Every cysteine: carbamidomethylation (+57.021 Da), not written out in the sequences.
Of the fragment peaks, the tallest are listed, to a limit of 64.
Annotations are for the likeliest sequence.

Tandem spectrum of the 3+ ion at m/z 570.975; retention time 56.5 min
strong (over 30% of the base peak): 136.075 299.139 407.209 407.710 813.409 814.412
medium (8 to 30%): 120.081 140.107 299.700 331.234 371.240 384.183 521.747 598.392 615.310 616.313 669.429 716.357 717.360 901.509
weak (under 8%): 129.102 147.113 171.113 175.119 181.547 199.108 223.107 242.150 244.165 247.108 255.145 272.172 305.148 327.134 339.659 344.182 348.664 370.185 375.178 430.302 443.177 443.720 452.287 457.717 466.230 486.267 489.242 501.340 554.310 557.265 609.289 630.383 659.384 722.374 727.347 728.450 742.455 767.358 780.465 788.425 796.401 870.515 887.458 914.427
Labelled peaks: 147.11: y1 +K; 331.23: y2 +K[+56.0262]; 430.30: y3 +V; 501.34: y4 +A; 598.39: y5 +P; 299.70: y5++; 669.43: y6 +A; 609.29: b4; 305.15: b4++; 348.66: b5++ +S; 767.36: b6 +A; 384.18: b6++; 914.43: b7 +F; 457.72: b7++; 521.75: b8++ +Q; 557.27: b9++ +A; 129.10: y1-H2O; 780.47: y7-NH3; 339.66: b5-H2O++; 375.18: b6-H2O++; 120.08: imm. F
Best candidate: WREHSAFQAPAVK[+56.0262]K (0.90)
Mods: propionylation on K13; Elemental formula: C79H119N23O20; Calculated monoisotopic mass: 1709.9002 Da; Bond coverage: 10 of 13; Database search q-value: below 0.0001; Neutral mass: 1709.903 Da; Order not fixed by the main ion series: W1-H4

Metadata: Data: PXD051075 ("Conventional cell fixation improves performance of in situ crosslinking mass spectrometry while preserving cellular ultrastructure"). The study's record names Escherichia coli and Homo sapiens. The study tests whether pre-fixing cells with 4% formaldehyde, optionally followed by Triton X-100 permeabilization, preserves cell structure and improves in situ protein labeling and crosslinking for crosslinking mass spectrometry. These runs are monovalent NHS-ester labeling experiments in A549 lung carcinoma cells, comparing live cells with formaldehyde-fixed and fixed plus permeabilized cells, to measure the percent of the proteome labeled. Experimental condition: strain: A549; material: cells; treatment: 4% formaldehyde fixation; dose: 1 mM labeling reagent; time: 30 min labeling; medium: Ham's F-12K with 10% FBS. The protease here was trypsin. Fragment spectra were generated by HCD and measured on Orbitrap Eclipse.